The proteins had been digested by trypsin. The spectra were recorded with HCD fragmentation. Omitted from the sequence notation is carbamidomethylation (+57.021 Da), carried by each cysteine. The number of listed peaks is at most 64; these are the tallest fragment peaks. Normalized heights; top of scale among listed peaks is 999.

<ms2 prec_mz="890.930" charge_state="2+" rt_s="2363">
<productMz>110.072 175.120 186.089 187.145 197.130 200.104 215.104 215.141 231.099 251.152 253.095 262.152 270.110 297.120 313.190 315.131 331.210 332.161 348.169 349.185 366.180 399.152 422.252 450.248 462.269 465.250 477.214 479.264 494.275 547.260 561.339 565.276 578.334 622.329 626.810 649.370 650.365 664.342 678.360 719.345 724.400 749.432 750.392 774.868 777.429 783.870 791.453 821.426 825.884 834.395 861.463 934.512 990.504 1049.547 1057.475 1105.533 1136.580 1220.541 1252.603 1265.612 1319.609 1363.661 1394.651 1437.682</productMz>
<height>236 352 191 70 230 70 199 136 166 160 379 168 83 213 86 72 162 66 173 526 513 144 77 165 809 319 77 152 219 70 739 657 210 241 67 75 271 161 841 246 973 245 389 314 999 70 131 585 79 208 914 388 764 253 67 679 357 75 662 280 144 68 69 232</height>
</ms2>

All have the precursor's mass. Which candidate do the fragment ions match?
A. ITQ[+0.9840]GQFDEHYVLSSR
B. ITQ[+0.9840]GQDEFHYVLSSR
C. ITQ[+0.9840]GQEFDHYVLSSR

ITQ[+0.9840]GQFDEHYVLSSR, listed as A. Ion types: b and y; matched: 19 for A, 17 for B and 17 for C.

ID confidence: 0.99
Fragment annotation:
ion	m/z
y1	175.120
y2	262.152
y3	349.185
y4	462.269
y5	561.339
y6	724.400
y7	861.463
y8	990.504
y9	1105.533
y10	1252.603
y10++	626.810
y12	1437.682
y12++	719.345
y13++	783.870
y14++	834.395
b2	215.141
b9	1057.475
b10	1220.541
b11	1319.609
y3-NH3	332.161
y13-H2O++	774.868
y14-NH3++	825.884
b2-H2O	197.130
a2	187.145
int GQ	186.089
int TQ[+0.9840]	231.099
int Q[+0.9840]GQ	315.131
imm. H	110.072